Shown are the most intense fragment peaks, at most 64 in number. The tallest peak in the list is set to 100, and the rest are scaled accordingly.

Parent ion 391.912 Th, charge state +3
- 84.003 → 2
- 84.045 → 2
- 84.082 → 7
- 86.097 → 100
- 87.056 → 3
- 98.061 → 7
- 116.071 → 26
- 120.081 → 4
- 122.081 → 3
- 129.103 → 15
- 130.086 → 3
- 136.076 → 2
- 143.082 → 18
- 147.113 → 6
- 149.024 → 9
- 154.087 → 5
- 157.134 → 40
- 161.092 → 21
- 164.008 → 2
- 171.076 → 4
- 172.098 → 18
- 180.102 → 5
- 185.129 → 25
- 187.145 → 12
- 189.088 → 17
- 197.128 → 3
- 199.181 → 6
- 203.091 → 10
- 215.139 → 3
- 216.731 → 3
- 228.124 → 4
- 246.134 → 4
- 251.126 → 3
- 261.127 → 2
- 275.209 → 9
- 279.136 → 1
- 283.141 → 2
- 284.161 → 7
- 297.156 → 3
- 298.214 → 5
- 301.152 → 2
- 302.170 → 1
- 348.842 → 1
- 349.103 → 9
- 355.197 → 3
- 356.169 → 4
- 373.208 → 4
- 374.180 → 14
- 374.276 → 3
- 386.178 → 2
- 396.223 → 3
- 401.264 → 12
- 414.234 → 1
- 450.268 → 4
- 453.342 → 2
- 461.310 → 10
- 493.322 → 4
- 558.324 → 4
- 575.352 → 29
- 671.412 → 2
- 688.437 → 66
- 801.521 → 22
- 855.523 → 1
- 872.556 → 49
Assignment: STIAILNSVKK
Assignment confidence: 99%
Calculated monoisotopic mass: 1172.7129 Da; Observed mass: 1172.714 Da; Stretches of unproven order: S1-T2
Assigned peaks: imm(K-NH3) 84.082; imm(L/I) 86.097; imm(N) 87.056; y1-H2O 129.103; y1-NH3 130.086; y1 147.113; int. IA-CO 157.134; a2 161.092; b2-H2O 171.076; int. IA 185.129; int. TI-CO 187.145; b2 189.088; int. TI-H2O 197.128; int. TI 215.139; y2 275.209; int. NSV-H2O 283.141; b3-H2O 284.161; int. IAI 298.214; int. NSV 301.152; b3 302.170; b4-H2O 355.197; b4 373.208; y3 374.276; y7^2 401.264; int. LNSV 414.234; y4 461.310; y9^2 493.322; y5-NH3 558.324; y5 575.352; y6-NH3 671.412; y6 688.437; y7 801.521; y8-NH3 855.523; y8 872.556

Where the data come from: Sample from Homo sapiens. Experimental condition: extract: MHC class I immunoprecipitated peptides. The peptides went into the measurement without being digested by a protease. Spectrometer: orbitrap.